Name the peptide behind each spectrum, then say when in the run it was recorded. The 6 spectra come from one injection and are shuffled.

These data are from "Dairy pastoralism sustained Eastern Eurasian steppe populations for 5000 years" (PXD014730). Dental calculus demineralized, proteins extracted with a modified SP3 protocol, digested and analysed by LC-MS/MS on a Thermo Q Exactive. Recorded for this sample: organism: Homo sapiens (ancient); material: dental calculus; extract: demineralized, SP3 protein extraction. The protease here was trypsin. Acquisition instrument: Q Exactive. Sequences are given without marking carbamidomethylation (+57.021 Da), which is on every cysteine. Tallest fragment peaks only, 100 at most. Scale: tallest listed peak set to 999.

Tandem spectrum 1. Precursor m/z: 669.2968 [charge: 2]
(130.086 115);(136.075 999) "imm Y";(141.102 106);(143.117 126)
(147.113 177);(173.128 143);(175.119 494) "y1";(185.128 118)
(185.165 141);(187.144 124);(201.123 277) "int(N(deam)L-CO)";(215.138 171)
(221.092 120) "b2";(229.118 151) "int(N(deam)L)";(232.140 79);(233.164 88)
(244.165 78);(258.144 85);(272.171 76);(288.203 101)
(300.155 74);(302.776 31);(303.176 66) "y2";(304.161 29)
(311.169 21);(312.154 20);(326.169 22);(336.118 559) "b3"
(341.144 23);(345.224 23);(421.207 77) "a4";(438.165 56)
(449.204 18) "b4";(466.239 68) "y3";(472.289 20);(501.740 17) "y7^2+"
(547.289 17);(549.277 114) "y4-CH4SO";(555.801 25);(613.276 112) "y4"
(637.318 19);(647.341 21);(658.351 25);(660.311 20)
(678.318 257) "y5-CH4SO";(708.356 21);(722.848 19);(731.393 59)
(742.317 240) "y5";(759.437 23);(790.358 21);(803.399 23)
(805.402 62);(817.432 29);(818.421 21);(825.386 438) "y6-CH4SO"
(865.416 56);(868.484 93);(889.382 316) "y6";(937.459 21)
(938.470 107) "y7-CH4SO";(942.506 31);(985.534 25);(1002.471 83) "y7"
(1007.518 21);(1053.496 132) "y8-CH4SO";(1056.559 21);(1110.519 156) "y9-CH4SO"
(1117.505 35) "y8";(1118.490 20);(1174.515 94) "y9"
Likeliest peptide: YGN(deam)LFEM(ox)YQR [99%]
RT: 57.0 min

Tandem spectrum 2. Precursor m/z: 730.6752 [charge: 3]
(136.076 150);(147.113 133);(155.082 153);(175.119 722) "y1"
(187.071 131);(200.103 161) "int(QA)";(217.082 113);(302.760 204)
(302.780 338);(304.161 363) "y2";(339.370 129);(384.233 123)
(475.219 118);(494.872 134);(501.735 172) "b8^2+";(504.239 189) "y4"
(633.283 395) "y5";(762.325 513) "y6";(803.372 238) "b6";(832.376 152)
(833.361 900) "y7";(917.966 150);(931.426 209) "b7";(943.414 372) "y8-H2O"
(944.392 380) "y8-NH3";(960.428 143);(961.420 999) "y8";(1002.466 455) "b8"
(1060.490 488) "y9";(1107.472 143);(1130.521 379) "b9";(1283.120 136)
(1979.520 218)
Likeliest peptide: IREM(ox)QEQAQVQAQ(deam)EAEER [99%]
RT: 29.5 min

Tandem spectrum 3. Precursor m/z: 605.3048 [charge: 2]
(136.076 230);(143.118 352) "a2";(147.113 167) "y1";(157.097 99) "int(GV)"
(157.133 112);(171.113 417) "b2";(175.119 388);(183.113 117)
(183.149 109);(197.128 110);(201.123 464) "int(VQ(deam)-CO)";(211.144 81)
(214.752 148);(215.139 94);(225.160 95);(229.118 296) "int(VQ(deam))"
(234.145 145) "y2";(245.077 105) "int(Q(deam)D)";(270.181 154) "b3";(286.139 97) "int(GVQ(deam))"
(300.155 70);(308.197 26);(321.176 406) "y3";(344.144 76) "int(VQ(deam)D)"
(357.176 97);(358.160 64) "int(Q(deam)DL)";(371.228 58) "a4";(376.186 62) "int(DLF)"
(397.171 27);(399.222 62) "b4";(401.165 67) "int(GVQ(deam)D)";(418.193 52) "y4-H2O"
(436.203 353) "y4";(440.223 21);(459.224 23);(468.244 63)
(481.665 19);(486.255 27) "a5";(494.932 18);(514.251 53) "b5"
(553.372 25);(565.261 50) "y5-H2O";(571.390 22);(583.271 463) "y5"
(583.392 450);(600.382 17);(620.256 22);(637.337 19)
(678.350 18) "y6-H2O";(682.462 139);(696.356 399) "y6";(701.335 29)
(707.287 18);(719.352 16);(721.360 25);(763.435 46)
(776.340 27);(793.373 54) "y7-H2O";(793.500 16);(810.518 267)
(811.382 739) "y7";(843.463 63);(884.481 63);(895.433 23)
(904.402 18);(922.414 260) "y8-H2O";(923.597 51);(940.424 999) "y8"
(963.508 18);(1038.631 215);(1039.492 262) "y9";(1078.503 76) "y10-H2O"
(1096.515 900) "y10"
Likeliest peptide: LGVQ(deam)DLFN(deam)SSK [99%]
RT: 70.7 min

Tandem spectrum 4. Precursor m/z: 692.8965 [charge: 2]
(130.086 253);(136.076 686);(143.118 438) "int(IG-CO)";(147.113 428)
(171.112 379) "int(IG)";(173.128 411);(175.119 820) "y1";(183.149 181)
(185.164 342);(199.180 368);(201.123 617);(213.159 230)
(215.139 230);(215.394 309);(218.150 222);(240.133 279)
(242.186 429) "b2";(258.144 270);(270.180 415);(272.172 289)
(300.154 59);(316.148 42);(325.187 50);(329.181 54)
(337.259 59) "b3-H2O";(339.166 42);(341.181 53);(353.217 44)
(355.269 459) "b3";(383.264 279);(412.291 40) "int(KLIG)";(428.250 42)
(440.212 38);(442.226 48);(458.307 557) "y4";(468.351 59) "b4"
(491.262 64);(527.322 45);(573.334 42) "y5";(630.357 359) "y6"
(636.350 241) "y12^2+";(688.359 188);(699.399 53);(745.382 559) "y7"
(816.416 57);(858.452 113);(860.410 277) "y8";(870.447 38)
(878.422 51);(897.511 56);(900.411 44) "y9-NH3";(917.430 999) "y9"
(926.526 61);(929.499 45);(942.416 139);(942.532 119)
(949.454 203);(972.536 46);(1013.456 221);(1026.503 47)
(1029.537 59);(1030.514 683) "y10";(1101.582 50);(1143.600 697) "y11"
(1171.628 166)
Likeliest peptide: IKLIGDDGN(deam)GLLR [99%]
RT: 62.2 min

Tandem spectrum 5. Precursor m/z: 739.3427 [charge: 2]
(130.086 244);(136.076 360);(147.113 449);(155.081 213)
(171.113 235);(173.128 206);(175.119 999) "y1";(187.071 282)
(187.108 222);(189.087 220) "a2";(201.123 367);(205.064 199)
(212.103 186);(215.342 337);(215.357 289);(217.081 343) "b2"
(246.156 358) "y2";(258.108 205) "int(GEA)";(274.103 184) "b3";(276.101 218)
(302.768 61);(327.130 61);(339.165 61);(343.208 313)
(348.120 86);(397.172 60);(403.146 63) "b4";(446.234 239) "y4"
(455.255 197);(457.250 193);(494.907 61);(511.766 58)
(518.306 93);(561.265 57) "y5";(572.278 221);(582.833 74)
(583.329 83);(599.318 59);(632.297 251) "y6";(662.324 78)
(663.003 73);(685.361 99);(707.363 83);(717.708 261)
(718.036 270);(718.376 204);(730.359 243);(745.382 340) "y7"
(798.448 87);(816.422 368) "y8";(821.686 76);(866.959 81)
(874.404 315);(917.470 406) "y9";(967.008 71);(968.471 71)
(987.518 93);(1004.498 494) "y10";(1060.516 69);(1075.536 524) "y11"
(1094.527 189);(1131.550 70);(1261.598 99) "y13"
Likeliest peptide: SQ(deam)GEASTALAN(deam)AEAR [99%]
RT: 38.9 min

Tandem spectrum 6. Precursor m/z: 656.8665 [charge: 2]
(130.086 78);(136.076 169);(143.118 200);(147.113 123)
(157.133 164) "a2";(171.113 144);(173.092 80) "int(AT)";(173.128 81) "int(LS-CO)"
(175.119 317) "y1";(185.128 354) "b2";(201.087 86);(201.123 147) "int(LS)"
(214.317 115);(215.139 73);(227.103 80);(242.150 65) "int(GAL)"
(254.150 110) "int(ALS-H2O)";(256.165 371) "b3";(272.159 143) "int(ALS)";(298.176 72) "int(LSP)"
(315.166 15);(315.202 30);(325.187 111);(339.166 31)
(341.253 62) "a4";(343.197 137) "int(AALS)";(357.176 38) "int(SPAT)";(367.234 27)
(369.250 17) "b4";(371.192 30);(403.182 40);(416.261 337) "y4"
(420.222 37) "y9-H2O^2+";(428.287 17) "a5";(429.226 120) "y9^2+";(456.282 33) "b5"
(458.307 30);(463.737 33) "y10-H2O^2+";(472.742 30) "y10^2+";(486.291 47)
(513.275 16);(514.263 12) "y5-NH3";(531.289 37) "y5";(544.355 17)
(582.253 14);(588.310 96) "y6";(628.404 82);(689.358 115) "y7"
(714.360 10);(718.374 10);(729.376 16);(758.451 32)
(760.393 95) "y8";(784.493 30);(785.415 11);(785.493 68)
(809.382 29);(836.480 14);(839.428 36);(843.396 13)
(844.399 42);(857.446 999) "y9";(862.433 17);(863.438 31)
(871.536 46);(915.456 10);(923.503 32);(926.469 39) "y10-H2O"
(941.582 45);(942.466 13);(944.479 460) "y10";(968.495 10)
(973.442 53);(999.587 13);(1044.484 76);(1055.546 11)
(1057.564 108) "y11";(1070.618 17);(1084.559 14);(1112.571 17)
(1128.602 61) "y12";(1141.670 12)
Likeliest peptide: LAALSPATGN(deam)GALR [99%]
RT: 49.1 min